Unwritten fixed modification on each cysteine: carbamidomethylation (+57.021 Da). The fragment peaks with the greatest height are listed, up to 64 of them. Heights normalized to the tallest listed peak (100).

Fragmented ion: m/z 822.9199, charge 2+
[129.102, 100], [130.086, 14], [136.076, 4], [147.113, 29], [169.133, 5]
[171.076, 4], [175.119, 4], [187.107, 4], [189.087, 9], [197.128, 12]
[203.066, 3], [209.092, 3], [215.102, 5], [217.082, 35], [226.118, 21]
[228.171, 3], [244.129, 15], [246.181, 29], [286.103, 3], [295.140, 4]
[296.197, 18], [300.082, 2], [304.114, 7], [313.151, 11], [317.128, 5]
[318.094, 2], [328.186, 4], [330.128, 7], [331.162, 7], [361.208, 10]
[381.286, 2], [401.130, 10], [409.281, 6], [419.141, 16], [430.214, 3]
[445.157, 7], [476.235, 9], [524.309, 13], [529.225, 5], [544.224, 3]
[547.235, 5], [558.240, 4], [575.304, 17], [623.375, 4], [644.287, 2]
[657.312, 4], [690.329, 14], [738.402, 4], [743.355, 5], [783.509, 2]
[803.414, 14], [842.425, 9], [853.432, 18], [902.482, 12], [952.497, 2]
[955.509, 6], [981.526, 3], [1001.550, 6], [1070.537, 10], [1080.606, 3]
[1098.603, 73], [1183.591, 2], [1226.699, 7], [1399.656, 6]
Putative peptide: TDSDKPVVIDVDDVK
Confidence in the match: 99%
Modified residues: none
Mass error: -0.1 ppm
Matched intensity: 86%
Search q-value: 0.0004
Peaks accounted for:
129.102 y1-H2O
130.086 y1-NH3
147.113 y1
169.133 int(PV-CO)
187.107 int(DV-CO)
189.087 a2
197.128 int(PV)
203.066 int(DS)
215.102 int(DV)
217.082 b2
228.171 y2-H2O
244.129 int(DK)
246.181 y2
286.103 b3-H2O
296.197 int(PVV)
300.082 int(DSD-H2O)
304.114 b3
313.151 int(SDK-H2O)
318.094 int(DSD)
328.186 int(VID)
330.128 int(DVD)
331.162 int(SDK)
361.208 y3
401.130 b4-H2O
409.281 int(PVVI)
419.141 b4
445.157 int(DVDD)
476.235 y4
524.309 int(PVVID)
529.225 b5-H2O
547.235 b5
575.304 y5
623.375 int(PVVIDV)
644.287 b6
690.329 y6
743.355 b7
803.414 y7
842.425 b8
902.482 y8
955.509 b9
1001.550 y9
1070.537 b10
1098.603 y10
1226.699 y11
1399.656 b13

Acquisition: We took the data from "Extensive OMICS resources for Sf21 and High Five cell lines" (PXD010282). The study's record names Spodoptera frugiperda and Trichoplusia ni. Recorded for this sample: strain: Sf21; material: cells; extract: tryptic peptides, high pH reversed-phase prefractionated; method: MaxQuant Andromeda peak list, HCD FTMS. The proteins had been digested by trypsin. Where isotope peaks gave a fragment's charge, it was converted to its singly charged m/z.